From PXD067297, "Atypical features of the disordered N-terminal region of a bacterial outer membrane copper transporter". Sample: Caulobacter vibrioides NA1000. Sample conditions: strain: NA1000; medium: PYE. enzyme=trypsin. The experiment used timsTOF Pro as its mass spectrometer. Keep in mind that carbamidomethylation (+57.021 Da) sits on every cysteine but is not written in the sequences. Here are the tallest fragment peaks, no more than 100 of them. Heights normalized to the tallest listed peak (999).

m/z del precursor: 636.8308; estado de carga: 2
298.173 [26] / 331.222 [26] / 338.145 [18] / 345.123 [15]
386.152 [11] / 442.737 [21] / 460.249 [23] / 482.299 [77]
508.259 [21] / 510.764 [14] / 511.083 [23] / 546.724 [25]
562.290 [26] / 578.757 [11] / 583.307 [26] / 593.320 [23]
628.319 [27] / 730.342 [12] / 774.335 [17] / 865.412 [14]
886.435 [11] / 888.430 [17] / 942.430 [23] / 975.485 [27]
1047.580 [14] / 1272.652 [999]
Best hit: SPLAIESDERR
Estimated confidence: good
Modifications: none; Chemical formula: C52H89N17O20; Theoretical neutral mass: 1271.6470 Da; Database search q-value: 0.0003; From protein: Ribonuclease R (rnr, A0A0H3CAS2); Residues: 430-440; Species: Caulobacter vibrioides; Neutral mass: 1271.647 Da
Fragment assignments: 331.222: y2, 975.485: y8, 593.320: y10²⁺, 298.173: b3, 482.299: b5, 942.430: b9, 774.335: y6-NH3, 886.435: y7-H2O, 628.319: p-NH3²⁺, 1272.652: p